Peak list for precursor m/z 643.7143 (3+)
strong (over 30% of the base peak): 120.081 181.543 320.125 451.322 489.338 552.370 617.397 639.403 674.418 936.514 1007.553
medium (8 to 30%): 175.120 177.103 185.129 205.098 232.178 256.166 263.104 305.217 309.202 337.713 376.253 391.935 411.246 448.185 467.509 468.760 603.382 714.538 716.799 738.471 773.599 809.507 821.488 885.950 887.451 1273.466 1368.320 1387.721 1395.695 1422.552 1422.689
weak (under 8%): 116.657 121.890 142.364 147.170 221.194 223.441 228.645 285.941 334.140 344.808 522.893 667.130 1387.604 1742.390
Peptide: (tmtpro)-AIQGFDALAVSTK(tmtpro) 99%
Mods: a TMTpro tag on the N-terminus and a TMTpro tag on K13
Calculated mass: 1928.1228 Da
Mass error: -0.9 ppm
Bonds covered: 12 of 12
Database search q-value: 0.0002
Protein: Microtubule-associated tumor suppressor candidate 2 homolog (Mtus2, Q3UHD3)
Location: 1006-1018
Identified fragments:
  120.08 F immonium
  177.10 internal GF-CO
  185.13 internal AL
  205.10 internal GF
  256.17 internal ALA
  263.10 internal FD
  305.22 whole tag
  320.13 internal GFD
  334.14 internal FDA
  376.25 b1
  448.19 internal QGFD
  451.32 y1
  489.34 b2
  552.37 y2
  617.40 b3
  639.40 y3
  674.42 b4
  738.47 y4
  809.51 y5
  821.49 b5
  936.51 b6
  1007.55 b7

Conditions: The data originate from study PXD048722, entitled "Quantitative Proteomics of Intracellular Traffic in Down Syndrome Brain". The sample derives from Mus musculus. The sample: strain: Ts65Dn x B6C3F1 offspring; material: cerebral cortex synaptic fraction; extract: Triton-insoluble synaptic fraction. Proteolysis was carried out with trypsin. MS/MS acquired on Orbitrap Fusion.